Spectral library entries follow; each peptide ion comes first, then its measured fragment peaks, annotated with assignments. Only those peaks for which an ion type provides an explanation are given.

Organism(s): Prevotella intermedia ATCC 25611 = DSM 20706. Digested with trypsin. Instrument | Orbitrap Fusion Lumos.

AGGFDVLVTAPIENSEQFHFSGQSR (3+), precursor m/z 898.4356
120.080 12 imm(F)
175.118 5 y1
183.149 13 int. PI-CO
185.165 5 int. VL-CO
186.087 5 b3
211.144 9 int. PI
213.159 10 int. VL
262.151 6 y2
263.103 5 int. FD
296.197 6 int. LVT-H2O
314.207 6 int. LVT
320.124 8 int. GFD
328.186 7 int. DVL
340.186 12 int. PIE
377.145 18 int. GGFD
430.172 18 b5-H2O
447.231 13 y4
448.182 27 b5
454.229 7 int. PIEN
516.247 7 y5-H2O
519.256 15 a6
529.240 7 b6-H2O
534.263 31 y5
547.251 16 b6
632.340 7 a7
642.322 5 b7-H2O
660.334 15 b7
681.331 34 y6
712.321 8 y12^2
767.837 5 y13-H2O^2
768.334 8 y13-NH3^2
776.842 19 y13^2
818.390 41 y7
833.384 6 y14^2
872.905 9 y15-H2O^2
873.399 24 y15-NH3^2
881.910 100 y15^2
908.919 8 y16-NH3^2
917.429 32 y16^2
959.444 7 y17-NH3^2
965.457 25 y8
967.952 27 y17^2
1017.486 16 y18^2
1017.988 22 y18^2 iso1
1074.029 8 y19^2
1093.516 19 y9
1222.558 15 y10
1309.591 17 y11
1423.633 24 y12
1552.674 23 y13
1665.756 7 y14
1762.810 28 y15
Posterior probability: 99%

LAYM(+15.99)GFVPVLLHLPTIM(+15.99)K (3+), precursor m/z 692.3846
110.071 22 imm(H)
120.080 15 imm(F)
129.102 14 y1-H2O
136.075 85 imm(Y)
147.112 16 y1
157.133 26 a2
185.128 37 b2
294.147 27 y2
303.170 16 y5^2
310.212 16 int. PVL
348.191 26 b3
352.132 46 int. M(+15.99)GF
541.331 35 y5-CH4SO
560.355 22 int. PVLLH
605.333 70 y5
607.387 32 y11-CH4SO^2
639.385 91 y11^2
654.419 21 y6-CH4SO
673.439 37 int. PVLLHL
688.920 17 y12^2
689.421 17 y12^2 iso1
718.414 29 y6
790.964 43 y14^2
855.474 41 y7
864.486 24 y15^2
968.558 25 y8
1081.645 18 y9
1213.764 34 y11-CH4SO
1277.764 100 y11
Posterior probability: 99%